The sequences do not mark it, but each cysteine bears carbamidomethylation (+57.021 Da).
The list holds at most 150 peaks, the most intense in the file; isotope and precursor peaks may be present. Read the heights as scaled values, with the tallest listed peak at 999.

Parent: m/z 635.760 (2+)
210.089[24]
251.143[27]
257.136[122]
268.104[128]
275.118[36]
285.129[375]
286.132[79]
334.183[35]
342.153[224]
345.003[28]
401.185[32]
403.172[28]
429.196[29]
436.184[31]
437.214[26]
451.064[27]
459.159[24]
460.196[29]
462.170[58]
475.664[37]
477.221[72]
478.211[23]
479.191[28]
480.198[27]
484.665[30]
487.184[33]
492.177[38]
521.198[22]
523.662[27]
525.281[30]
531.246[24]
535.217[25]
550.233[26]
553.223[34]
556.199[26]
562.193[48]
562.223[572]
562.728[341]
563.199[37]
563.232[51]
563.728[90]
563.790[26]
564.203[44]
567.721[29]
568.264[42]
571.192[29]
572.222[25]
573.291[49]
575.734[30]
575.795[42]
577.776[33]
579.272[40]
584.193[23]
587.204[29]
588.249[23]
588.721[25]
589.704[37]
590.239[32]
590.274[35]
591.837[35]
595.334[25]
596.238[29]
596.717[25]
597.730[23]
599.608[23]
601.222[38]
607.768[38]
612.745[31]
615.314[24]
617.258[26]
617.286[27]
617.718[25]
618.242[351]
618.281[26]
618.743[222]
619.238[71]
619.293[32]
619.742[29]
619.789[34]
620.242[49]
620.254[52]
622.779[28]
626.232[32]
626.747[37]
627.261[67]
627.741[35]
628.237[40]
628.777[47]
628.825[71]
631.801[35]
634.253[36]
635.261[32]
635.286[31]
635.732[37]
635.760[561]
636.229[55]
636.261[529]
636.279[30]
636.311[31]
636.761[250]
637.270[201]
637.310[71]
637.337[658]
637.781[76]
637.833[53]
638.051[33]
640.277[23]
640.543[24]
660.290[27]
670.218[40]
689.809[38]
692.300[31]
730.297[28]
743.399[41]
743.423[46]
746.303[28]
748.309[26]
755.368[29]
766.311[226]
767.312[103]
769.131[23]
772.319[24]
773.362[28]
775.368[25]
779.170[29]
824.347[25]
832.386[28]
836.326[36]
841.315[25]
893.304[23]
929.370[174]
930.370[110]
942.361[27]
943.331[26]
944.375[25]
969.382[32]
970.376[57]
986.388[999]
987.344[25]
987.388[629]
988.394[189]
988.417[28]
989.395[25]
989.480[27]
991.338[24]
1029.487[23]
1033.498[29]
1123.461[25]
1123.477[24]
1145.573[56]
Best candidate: FHGYESACSGR
Conf.: very high, 99%
PTMs: only the fixed ones
Formula: C53H75N17O18S
Intensity explained: 51%
Cleavages seen: 6 of 10
Assigned peaks:
257.136	a2
285.129	b2
286.132	b2 iso1
342.153	b3
462.170	y4-NH3
479.191	y4
487.184	internal HGYE
550.233	y5
553.223	y10-H2O^2
562.223	y10^2
562.728	y10^2 iso1
563.232	y10^2 iso2
626.747	precursor-H2O^2
635.760	precursor^2
636.261	precursor^2 iso1
636.761	precursor^2 iso2
766.311	y7
767.312	y7 iso1
929.370	y8
930.370	y8 iso1
986.388	y9
987.388	y9 iso1
988.394	y9 iso2
989.395	y9 iso3
1123.461	y10

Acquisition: Sample details: organism: Macaca fascicularis; material: sperm. Digest: trypsin. Instrument of acquisition: timsTOF Pro.